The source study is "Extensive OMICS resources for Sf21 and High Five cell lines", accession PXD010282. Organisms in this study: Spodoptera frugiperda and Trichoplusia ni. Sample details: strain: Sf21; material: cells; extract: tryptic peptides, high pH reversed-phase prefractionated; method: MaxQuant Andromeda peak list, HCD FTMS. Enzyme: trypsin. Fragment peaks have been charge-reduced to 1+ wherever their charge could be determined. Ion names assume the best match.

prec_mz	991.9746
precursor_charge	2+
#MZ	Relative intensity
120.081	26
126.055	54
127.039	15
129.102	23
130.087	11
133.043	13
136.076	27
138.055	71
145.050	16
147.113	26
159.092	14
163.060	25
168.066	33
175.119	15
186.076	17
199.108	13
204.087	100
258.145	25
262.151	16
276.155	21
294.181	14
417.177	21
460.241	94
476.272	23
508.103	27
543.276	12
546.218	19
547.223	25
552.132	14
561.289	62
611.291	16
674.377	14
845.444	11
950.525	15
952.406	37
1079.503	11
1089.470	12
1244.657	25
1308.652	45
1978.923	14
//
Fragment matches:
ion	m/z
y(1)-H2O	129.102
y(1)-NH3	130.087
imm(C(cam))	133.043
imm(Y)	136.076
y(1)	147.113
a(2)	199.108
y(2)-H2O	258.145
y(2)	276.155
y(4)	460.241
y(5)-H2O	543.276
y(5)	561.289
y(6)	674.377
y(8)	950.525
Peptide candidates: {"EPLC(cam)TM(ox)DGIYLITPSEK": 0.90}
Mods: carbamidomethylation on C4 and oxidation on M6; Molecular formula: C86H139N19O30S2; Monoisotopic mass: 1981.9377 Da; Cleavages seen: 6 of 16; Neutral mass: 1981.935 Da; Residues the ladder does not order: E1-I9, Y10-L11, P14-S15